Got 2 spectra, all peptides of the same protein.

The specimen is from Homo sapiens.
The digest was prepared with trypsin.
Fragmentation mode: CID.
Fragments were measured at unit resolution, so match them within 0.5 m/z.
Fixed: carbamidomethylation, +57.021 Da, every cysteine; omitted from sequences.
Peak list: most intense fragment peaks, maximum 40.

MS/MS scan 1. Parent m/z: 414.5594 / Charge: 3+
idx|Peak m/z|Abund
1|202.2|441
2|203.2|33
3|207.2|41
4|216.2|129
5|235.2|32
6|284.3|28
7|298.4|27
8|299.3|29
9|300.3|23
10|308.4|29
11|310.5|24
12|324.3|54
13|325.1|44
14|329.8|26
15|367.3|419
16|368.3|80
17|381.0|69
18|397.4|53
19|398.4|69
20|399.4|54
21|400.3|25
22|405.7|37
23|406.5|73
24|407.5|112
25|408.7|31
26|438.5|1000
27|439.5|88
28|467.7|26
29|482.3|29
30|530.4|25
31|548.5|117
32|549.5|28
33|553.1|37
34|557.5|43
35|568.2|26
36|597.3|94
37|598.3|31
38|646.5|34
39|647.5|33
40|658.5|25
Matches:
1) HR[+14.0157]PELIDYGK	highly likely
Fragment annotation:
438.5 b_7^2
367.3 y_3
548.5 b_9^2
368.3 y_3 iso1
482.3 y_4
308.4 b_2
298.4 y_5^2

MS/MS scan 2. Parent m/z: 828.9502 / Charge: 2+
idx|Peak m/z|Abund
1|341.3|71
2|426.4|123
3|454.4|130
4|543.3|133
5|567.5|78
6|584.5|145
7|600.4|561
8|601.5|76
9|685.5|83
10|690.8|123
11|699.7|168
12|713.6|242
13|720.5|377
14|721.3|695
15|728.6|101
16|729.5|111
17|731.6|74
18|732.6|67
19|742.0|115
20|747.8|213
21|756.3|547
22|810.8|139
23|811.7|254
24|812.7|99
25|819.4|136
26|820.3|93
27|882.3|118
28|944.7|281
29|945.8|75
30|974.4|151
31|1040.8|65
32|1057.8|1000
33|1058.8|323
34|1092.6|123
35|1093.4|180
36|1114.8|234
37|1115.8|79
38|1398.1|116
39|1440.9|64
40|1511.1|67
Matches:
1) KQFGAQANVIGPWIQ	almost certain
Fragment annotation:
1057.8 b_10
600.4 y_5
756.3 b_14^2
1058.8 b_10 iso1
944.7 b_9
713.6 y_6
1114.8 b_11
699.7 b_13^2
543.3 y_4
1398.1 b_13
1115.8 b_11 iso1
601.5 y_5 iso1
945.8 b_9 iso1
731.6 b_7
1511.1 b_14
1040.8 b_10-17

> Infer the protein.
Alpha-actinin-1 (ACTN1, P12814).

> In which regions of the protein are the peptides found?
HRPELIDYGK (186-195), KQFGAQANVIGPWIQ (633-647).

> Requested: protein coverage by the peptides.
That is 25 of 892 residues, so 3%.